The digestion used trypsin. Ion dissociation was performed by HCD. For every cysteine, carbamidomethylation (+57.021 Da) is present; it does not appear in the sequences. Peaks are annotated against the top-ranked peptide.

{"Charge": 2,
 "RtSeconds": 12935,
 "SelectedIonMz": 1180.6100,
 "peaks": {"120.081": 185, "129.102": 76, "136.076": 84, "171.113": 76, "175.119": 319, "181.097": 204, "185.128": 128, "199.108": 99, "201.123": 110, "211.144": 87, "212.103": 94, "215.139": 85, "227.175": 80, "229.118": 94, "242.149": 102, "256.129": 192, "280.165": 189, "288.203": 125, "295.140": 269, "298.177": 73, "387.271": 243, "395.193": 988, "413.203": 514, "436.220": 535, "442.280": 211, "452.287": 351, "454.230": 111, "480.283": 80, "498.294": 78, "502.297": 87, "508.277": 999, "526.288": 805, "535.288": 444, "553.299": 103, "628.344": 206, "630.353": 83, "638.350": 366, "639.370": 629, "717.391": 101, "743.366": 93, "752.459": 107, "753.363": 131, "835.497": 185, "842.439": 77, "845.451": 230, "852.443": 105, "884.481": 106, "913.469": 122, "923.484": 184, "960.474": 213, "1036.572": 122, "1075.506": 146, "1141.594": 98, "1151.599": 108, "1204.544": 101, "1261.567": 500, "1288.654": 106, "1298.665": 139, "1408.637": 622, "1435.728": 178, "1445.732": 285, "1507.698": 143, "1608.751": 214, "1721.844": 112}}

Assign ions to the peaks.
175.119 [y1], 288.203 [y2], 387.271 [y3], 502.297 [y4], 630.353 [y5], 717.391 [y6], 845.451 [y7], 960.474 [y8], 1075.506 [y9], 1204.544 [y10], 1261.567 [y11], 1408.637 [y12], 1507.698 [y13], 1608.751 [y14], 1721.844 [y15], 413.203 [b4], 526.288 [b5], 639.370 [b6], 752.459 [b7], 395.193 [b4-H2O], 508.277 [b5-H2O], 835.497 [b8-H2O], 498.294 [a5], 201.123 [internal TV], 215.139 [internal TL], 227.175 [internal LL], 120.081 [Imm-F]

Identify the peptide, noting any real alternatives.
(pyro)-QTVTLLLTVFGEDDQSQDVLR (prob. 99%)

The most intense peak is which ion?
The m/z 508.277 peak is b5-H2O, meaning the first 5 residues (QTVTL), charge 1+ after loss of water.

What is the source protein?
E3 ubiquitin-protein ligase RNF170 (RNF170, Q96K19), residues 131 to 151.